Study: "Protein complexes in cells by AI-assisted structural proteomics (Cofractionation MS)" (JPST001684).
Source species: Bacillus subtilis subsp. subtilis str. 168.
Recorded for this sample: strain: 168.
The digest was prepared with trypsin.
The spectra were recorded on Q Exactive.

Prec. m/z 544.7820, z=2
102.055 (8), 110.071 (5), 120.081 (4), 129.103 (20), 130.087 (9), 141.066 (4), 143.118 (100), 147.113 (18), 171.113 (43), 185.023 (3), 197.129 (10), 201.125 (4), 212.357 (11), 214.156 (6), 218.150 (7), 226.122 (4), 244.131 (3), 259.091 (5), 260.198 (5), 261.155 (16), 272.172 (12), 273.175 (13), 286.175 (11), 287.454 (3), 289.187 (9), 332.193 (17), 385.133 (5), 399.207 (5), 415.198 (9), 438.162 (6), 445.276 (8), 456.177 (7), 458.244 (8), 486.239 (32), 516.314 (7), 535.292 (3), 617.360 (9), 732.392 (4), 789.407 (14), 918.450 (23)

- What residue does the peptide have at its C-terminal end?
  Lysine (K).

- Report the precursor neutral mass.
  Computed: 1087.549 Da. Method: (m/z − 1.00728) × 2.

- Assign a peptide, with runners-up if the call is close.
  AVEGN[+0.9840]TALANK
Match confidence: 99%
Lower-ranked matches: n/a

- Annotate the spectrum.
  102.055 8 Imm-E
110.071 5 n/a
120.081 4 n/a
129.103 20 y1-H2O
130.087 9 y1-NH3
141.066 4 n/a
143.118 100 a2
147.113 18 y1
171.113 43 b2
185.023 3 n/a
197.129 10 n/a
201.125 4 n/a
212.357 11 n/a
214.156 6 n/a
218.150 7 n/a
226.122 4 n/a
244.131 3 y2-NH3
259.091 5 n/a
260.198 5 n/a
261.155 16 y2
272.172 12 n/a
273.175 13 n/a
286.175 11 int. TAL
287.454 3 n/a
289.187 9 n/a
332.193 17 y3
385.133 5 n/a
399.207 5 n/a
415.198 9 n/a
438.162 6 n/a
445.276 8 y4
456.177 7 n/a
458.244 8 n/a
486.239 32 n/a
516.314 7 y5
535.292 3 n/a
617.360 9 y6
732.392 4 y7
789.407 14 y8
918.450 23 y9